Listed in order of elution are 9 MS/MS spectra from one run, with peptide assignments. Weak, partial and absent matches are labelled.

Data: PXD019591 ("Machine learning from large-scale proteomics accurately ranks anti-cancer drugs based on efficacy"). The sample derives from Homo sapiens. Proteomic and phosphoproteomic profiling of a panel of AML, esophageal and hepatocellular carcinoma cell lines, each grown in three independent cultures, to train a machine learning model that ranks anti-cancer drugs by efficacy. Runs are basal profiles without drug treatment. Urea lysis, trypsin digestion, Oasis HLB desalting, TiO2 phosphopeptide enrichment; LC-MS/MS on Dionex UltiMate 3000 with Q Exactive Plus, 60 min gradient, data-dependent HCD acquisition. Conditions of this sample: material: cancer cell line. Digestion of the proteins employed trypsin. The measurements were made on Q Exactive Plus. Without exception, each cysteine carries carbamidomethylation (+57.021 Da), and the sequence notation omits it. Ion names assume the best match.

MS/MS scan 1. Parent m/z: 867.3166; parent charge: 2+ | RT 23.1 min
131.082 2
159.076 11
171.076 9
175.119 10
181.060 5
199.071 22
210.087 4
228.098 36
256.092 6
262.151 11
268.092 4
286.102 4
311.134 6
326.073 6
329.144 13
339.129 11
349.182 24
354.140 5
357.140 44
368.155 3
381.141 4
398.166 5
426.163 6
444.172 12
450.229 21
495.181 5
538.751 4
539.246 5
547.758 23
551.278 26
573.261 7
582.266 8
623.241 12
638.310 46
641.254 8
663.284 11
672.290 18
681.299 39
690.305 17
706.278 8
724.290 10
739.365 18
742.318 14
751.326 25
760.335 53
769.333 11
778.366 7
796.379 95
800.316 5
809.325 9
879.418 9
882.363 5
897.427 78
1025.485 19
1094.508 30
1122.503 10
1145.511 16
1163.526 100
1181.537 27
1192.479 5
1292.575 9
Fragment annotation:
175.12 y1 +R
262.15 y2 +S
349.18 y3 +S
450.23 y4 +T
551.28 y5 +T
638.31 y6 +S
739.37 y7 +T
796.38 y8 +G
897.43 y9 +T
1025.49 y10 +Q
1192.48 y11 +S[Phospho]
159.08 b2 +TG
326.07 b3 +S[Phospho]
778.37 y8-H2O
879.42 y9-H2O
1094.51 y11-H3PO4
547.76 y11-H3PO4++
1181.54 y12-H3PO4
228.10 b3-H3PO4
357.14 b4-H3PO4
444.17 b5-H3PO4
131.08 a2
Assignment: TGS[Phospho]ESS[Phospho]QTGTSTTSSR
Posterior probability: 95%
PTMs: phosphorylation on S3 and phosphorylation on S6
Monoisotopic mass: 1732.6190 Da
Bond coverage: 13 of 15
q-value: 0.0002
Protein's organism: Homo sapiens

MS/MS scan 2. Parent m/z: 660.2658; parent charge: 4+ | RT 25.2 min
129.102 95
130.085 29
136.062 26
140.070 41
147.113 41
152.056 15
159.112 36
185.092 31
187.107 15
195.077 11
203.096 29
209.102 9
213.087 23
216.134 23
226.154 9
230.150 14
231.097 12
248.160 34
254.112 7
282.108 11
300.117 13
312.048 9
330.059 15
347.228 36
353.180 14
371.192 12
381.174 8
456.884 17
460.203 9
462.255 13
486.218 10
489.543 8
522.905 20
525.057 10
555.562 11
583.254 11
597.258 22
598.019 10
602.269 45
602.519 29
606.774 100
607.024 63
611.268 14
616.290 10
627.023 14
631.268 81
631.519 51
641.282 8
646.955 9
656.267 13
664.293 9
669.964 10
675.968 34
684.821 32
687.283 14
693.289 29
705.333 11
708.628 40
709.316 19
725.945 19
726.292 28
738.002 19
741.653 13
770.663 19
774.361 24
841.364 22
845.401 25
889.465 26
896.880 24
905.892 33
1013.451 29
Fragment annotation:
147.11 y1 +K
248.16 y2 +T
347.23 y3 +V
462.26 y4 +D
489.54 y12+++
231.10 b2 +ET
129.10 y1-H2O
130.09 y1-NH3
230.15 y2-H2O
774.36 y7-H3PO4
845.40 y8-H3PO4
616.29 y11-H3PO4++
684.82 y12-H3PO4++
213.09 b2-H2O
300.12 b3-H2O
486.22 b5-H3PO4
Assignment: ETSVS[Phospho]KEDTDHEEKAS[Phospho]NEDVTK
Posterior probability: 50%
Could also be: ETS[Phospho]VSKEDTDHEEKAS[Phospho]NEDVTK - 35%; ETSVSKEDT[Phospho]DHEEKAS[Phospho]NEDVTK - 15%
The site of the modification is ambiguous.
Protein's organism: Homo sapiens

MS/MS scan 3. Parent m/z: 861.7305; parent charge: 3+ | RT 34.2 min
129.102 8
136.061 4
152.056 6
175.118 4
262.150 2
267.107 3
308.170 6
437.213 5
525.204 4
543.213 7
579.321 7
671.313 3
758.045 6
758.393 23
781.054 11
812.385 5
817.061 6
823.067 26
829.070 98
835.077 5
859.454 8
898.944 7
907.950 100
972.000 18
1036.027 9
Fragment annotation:
175.12 y1 +R
859.45 y8
579.32 y11++ +AAR
758.39 y15++
907.95 y18++ +PSD
972.00 y19++ +K
1036.03 y21++ +GA
758.05 y24+++ +GGS
898.94 y18-H2O++
543.21 b8-H3PO4
671.31 b9-H3PO4
829.07 parent-H3PO4+++
Assignment: GS[Phospho]SGGSGAKPSDAASEAARPATSTLNR
Posterior probability: 30%
Could also be: GSS[Phospho]GGSGAKPSDAASEAARPATSTLNR - 30%; GSSGGS[Phospho]GAKPSDAASEAARPATSTLNR - 30%
The site of the modification is ambiguous.
Protein's organism: Homo sapiens

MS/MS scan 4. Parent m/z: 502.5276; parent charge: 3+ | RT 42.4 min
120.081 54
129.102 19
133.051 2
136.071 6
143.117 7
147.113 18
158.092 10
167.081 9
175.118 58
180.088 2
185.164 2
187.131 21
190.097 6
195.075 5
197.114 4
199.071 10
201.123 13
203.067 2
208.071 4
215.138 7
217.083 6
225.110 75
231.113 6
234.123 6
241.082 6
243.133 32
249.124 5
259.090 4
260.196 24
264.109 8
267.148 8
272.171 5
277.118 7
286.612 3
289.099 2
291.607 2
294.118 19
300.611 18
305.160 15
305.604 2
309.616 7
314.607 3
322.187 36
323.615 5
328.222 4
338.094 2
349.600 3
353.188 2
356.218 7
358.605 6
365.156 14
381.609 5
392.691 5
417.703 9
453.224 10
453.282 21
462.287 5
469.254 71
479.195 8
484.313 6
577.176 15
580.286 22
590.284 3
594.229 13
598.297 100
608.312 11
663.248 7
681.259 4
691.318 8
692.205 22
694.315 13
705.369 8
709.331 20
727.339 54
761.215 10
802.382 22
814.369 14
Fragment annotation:
175.12 y1 +R
322.19 y2 +F
469.25 y3 +F
598.30 y4 +E
727.34 y5 +E
814.37 y6 +S
577.18 b5
692.21 b6 +D
158.09 y1-NH3
305.16 y2-NH3
580.29 y4-H2O
709.33 y5-H2O
294.12 b3-H3PO4
365.16 b4-H3PO4
479.20 b5-H3PO4
594.23 b6-H3PO4
338.09 b6-NH3++
681.26 b7-H3PO4
381.61 b7-NH3++
199.07 int(SE-H2O)
203.07 int(DS)
217.08 int(SE)
241.08 int(EE-H2O)
249.12 int(EF-CO)
259.09 int(EE)
277.12 int(EF)
120.08 imm. F
Assignment: SHS[Phospho]ANDSEEFFR
Posterior probability: 75%
Could also be: S[Phospho]HSANDSEEFFR - 20%
The site of the modification is ambiguous.
Protein's organism: Homo sapiens

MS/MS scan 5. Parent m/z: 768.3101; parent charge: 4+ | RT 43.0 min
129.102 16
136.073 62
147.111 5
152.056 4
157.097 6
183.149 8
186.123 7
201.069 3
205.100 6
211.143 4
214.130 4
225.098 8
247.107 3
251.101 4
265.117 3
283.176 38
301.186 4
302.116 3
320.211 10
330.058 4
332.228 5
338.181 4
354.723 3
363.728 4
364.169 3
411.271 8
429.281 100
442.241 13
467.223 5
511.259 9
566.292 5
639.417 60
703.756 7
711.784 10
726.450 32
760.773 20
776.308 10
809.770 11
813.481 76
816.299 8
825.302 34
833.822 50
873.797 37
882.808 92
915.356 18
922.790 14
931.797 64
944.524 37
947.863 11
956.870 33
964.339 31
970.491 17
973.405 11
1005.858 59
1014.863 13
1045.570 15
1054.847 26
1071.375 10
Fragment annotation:
147.11 y1 +K
332.23 y3 +GK
429.28 y4 +P
639.42 y6 +PL
320.21 y6++
726.45 y7 +S
363.73 y7++
813.48 y8 +S
944.52 y9 +M
1045.57 y10 +T
214.13 b2 +GR
442.24 b4 +LD
825.30 b7 +S[Phospho]SE
1071.38 b9 +MD
809.77 b13++
931.80 b15++ +ED
129.10 y1-H2O
411.27 y4-H2O
354.72 y7-H2O++
511.26 b5-H3PO4
364.17 b7-H3PO4++
973.41 b9-H3PO4
703.76 b12-H3PO4++
760.77 b13-H3PO4++
882.81 b15-H3PO4++
922.79 b15-H2O++
964.34 b16-H3PO4++
1014.86 b17-H3PO4++
1054.85 b17-H2O++
183.15 int(PL-CO)
186.12 int(GK)
211.14 int(PL)
247.11 int(YT-H2O)
265.12 int(YT)
283.18 int(PGK)
136.07 imm. Y
Assignment: GRLDS[Phospho]SEMDHS[Phospho]ENEDYTMSSPLPGKK
Posterior probability: 70%
Could also be: GRLDSS[Phospho]EMDHS[Phospho]ENEDYTMSSPLPGKK - 25%
The site of the modification is ambiguous.
Protein's organism: Homo sapiens

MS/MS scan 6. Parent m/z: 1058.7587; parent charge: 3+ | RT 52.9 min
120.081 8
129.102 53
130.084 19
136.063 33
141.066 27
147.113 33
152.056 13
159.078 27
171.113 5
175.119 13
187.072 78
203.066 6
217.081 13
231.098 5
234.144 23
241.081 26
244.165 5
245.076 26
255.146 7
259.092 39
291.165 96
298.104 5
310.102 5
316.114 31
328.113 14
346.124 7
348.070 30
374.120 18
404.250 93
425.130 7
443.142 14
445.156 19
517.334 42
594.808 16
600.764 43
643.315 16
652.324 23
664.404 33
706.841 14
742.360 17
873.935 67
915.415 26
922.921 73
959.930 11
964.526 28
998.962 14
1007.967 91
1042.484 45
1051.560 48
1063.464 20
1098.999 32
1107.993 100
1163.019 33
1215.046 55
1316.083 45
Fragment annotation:
147.11 y1 +K
234.14 y2 +S
291.17 y3 +G
404.25 y4 +I
517.33 y5 +I
664.40 y6 +F
964.53 y8 +NW
1051.56 y9 +S
594.81 y10++ +H
652.32 y11++ +D
1007.97 y18++
187.07 b2 +AD
316.11 b3 +E
445.16 b4 +E
129.10 y1-H2O
130.08 y1-NH3
643.32 y11-H2O++
998.96 y18-H2O++
1042.48 y19-H3PO4++
1107.99 y20-H3PO4++
298.10 b3-H2O
159.08 a2
171.11 int(IG)
203.07 int(SD)
217.08 int(ES)
231.10 int(EE-CO)
241.08 int(EE-H2O)
245.08 int(DE)
259.09 int(EE)
328.11 int(EES-H2O)
346.12 int(EES)
374.12 int(DEE)
120.08 imm. F
Assignment: ADEESDSQMS[Phospho]PSHSSTDDHSNWFIIGSK
Posterior probability: 85%
Could also be: ADEESDSQMSPS[Phospho]HSSTDDHSNWFIIGSK - 5%
The site of the modification is ambiguous.
PTMs: phosphorylation on S10
Monoisotopic mass: 3173.2557 Da
Bond coverage: 14 of 27
Protein's organism: Homo sapiens

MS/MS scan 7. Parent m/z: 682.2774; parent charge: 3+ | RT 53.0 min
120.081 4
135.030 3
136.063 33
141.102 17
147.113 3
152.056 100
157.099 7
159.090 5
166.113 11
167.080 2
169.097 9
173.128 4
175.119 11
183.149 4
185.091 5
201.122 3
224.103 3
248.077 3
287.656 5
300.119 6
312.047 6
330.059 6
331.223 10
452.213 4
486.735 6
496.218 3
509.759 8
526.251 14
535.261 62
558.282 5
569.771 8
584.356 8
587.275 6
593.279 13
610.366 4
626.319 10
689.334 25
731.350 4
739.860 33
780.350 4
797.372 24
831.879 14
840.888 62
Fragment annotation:
175.12 y1 +R
331.22 y2 +R
166.11 y2++
287.66 y4++ +QD
689.33 y5 +D
486.74 y7++ +PW
535.26 y8++ +P
169.10 b2 +AP
526.25 y8-H2O++
569.77 y9-H3PO4++
626.32 y10-H3PO4++
141.10 a2
496.22 int(PPWD)
159.09 imm. W
Assignment: APS[Phospho]DTGSLS[Phospho]PPWDQDRR
Posterior probability: 70%
Could also be: APSDTGS[Phospho]LS[Phospho]PPWDQDRR - 15%; APSDT[Phospho]GSLS[Phospho]PPWDQDRR - 15%
The site of the modification is ambiguous.
Protein's organism: Homo sapiens

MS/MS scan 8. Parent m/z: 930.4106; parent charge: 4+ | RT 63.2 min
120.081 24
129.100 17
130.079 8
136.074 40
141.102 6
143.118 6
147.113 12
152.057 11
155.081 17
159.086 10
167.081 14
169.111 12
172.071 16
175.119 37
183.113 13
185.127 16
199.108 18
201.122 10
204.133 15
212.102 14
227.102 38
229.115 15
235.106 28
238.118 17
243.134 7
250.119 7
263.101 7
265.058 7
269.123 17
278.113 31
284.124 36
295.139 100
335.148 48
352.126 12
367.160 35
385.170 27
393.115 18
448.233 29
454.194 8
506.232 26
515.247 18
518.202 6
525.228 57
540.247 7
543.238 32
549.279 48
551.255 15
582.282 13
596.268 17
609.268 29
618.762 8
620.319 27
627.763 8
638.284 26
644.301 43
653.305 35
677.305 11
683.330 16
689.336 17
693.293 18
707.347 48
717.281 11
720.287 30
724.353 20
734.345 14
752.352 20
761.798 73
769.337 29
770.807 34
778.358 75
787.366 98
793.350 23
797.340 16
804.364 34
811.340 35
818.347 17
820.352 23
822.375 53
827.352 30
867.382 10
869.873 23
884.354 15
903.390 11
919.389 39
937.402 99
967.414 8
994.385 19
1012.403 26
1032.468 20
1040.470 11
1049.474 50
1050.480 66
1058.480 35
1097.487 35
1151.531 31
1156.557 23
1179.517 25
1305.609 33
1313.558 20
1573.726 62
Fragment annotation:
175.12 y1 +R
335.15 y2 +C
448.23 y3 +I
549.28 y4 +T
620.32 y5 +A
707.35 y6 +S
822.38 y7 +D
937.40 y8 +D
1050.48 y9 +L
1151.53 y10 +T
1305.61 y12 +PG
653.31 y12++
1573.73 y16
787.37 y16++
1058.48 y22++
185.13 b2 +LA
352.13 b3 +S[Phospho]
689.34 y6-H2O
804.36 y7-H2O
919.39 y8-H2O
1032.47 y9-H2O
596.27 y11-NH3++
644.30 y12-H2O++
778.36 y16-H2O++
1049.47 y22-H2O++
518.20 b5-H2O
582.28 b7-H3PO4
683.33 b8-H3PO4
994.39 b11-H3PO4
155.08 int(PG)
172.07 int(GGG)
199.11 int(PE-CO)
201.12 int(EV-CO)
212.10 int(PGG)
227.10 int(PE)
229.12 int(EV)
243.13 int(LE)
265.06 int(S[Phospho]P)
269.12 int(PGGG)
284.12 int(PEG)
385.17 int(PEGT)
543.24 int(PEGTSA)
Assignment: LAS[Phospho]PSGSTSS[Phospho]GLEVVAPEGTSAPGGGPGTLDDSATICR
Posterior probability: 40%
Could also be: LAS[Phospho]PSGSTS[Phospho]SGLEVVAPEGTSAPGGGPGTLDDSATICR - 25%
The site of the modification is ambiguous.

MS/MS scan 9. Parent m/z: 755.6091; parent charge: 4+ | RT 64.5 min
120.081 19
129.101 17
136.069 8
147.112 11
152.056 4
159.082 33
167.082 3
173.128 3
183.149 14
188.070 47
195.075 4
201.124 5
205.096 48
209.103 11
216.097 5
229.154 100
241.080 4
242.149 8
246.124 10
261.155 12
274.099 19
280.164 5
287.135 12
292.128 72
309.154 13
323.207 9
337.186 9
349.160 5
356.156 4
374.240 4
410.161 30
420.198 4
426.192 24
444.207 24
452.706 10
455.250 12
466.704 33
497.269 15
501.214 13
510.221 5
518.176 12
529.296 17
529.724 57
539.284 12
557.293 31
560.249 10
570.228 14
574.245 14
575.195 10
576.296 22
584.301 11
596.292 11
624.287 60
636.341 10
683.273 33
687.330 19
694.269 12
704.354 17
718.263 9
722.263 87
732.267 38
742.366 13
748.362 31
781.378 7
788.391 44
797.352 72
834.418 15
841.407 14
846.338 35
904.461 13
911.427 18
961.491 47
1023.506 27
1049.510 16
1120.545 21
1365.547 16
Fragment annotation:
147.11 y1 +K
261.16 y2 +N
374.24 y3 +L
576.30 y5 +SD
704.35 y6 +Q
904.46 y8 +SL
961.49 y9 +G
129.10 y1-H2O
687.33 y6-NH3
Assignment: TGSSS[Phospho]PPGGPPKPGSQLDSMLGSLQSDLNK
Posterior probability: 30%
Could also be: TGSS[Phospho]SPPGGPPKPGSQLDSMLGSLQSDLNK - 10%; TGS[Phospho]SSPPGGPPKPGSQLDSMLGSLQSDLNK - 10%
The site of the modification is ambiguous.